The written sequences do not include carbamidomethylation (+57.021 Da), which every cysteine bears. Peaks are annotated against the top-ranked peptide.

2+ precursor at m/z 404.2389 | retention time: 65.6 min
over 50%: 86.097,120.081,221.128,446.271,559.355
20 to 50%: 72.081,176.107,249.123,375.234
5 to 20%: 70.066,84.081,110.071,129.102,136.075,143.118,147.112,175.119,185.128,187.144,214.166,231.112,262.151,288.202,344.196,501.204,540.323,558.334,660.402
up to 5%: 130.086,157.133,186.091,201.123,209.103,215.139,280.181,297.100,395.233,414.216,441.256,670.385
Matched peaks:
175.119	y1
262.151	y2
375.234	y3
446.271	y4
559.355	y5
280.181	y5++
660.402	y6
249.123	b2
231.112	b2-H2O
344.196	b3-H2O
221.128	a2
395.233	p-H2O++
157.133	internal IA-CO
185.128	internal IA
187.144	internal TI-CO
201.123	internal LS
215.139	internal TI
86.097	imm L/I
120.081	imm F
Candidates, best first:
1. FTIALSR - 0.99
Mods: none | Monoisotopic mass: 806.4650 Da | Mass error: -2.2 ppm | Explained intensity: 75% | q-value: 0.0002 | Taxon: Cryptococcus neoformans

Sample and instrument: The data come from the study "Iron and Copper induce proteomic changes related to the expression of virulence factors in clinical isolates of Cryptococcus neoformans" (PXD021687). Organism: Cryptococcus neoformans VNI. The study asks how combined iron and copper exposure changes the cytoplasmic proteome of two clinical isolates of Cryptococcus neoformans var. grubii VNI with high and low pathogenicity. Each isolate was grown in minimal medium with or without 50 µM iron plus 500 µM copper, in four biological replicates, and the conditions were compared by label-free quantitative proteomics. Sample conditions: strain: clinical isolate 2807 (VNI); material: cytoplasmic protein extract of yeast cells; medium: minimal medium. Enzyme used for proteolysis: trypsin. Spectra were acquired on Q Exactive HF.